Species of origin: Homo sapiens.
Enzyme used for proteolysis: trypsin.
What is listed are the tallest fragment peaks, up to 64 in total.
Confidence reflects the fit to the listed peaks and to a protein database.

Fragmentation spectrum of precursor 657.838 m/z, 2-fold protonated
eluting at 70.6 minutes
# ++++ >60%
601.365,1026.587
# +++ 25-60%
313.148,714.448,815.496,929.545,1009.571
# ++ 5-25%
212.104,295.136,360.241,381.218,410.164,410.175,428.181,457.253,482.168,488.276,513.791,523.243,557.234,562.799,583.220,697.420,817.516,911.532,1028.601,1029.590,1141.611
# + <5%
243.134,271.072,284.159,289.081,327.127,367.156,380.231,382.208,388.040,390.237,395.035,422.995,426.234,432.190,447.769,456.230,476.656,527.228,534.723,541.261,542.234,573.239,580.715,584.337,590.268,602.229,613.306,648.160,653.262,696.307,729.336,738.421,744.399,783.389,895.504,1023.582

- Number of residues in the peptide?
  Length: 11 residues.

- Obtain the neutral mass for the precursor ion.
  1313.661 Da, from (m/z − 1.00728) × 2.

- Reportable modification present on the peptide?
  Yes, this peptide carries acetylation on the N-terminus.

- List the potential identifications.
  (ac)-MDPNTIIEALR
Confidence: 99%

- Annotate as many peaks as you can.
  - 243.134: int IE
- 271.072: b2-H2O
- 289.081: b2
- 295.136: int PNT-H2O
- 313.148: int PNT
- 327.127: int DPN
- 426.234: int PNTI
- 482.168: b4-H2O
- 488.276: y4
- 513.791: y9 2+
- 562.799: y10-NH3 2+
- 583.220: b5-H2O
- 584.337: y5-NH3
- 601.365: y5
- 696.307: b6-H2O
- 697.420: y6-NH3
- 714.448: y6
- 815.496: y7
- 911.532: y8-H2O
- 929.545: y8
- 1009.571: y9-NH3
- 1026.587: y9
- 1141.611: y10

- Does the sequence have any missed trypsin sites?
  The peptide contains none.